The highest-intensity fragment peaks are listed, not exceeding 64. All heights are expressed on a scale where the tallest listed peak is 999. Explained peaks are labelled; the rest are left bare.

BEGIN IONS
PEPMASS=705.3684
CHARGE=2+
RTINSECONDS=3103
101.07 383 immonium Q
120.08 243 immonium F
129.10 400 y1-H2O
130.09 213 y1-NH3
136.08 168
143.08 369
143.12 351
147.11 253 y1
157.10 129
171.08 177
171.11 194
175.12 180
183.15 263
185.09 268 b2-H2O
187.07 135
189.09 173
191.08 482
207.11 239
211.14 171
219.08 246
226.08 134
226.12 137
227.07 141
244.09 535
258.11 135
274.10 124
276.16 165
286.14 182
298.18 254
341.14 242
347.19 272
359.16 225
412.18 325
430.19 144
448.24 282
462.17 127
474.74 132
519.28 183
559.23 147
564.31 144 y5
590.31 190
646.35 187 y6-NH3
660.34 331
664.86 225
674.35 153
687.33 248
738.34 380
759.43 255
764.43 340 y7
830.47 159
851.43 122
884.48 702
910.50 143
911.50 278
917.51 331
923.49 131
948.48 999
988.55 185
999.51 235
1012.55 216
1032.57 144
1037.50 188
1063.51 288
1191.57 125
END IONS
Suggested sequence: TTENSITVFAQAK
Probability correct: 0.90
Not ruled out: none
Mods: none | Formula: C61H100N16O22 | Calculated mass: 1408.7198 Da | Bond coverage: 3 of 12 | Source protein: Uncharacterized isomerase VC_A0395 (VC_A0395, Q9KMG3) | Taxon: Vibrio cholerae

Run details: The sample is from Vibrio cholerae O1 biovar El Tor str. N16961. Experimental condition: material: cell lysate immunoprecipitate; genotype: wild type with SPA-tagged vcdP over-expression plasmid; treatment: anti-FLAG pull-down; medium: LB; time: mid-log phase. Protease for the digest: trypsin. Recorded with HCD fragmentation (instrument: Q Exactive Plus).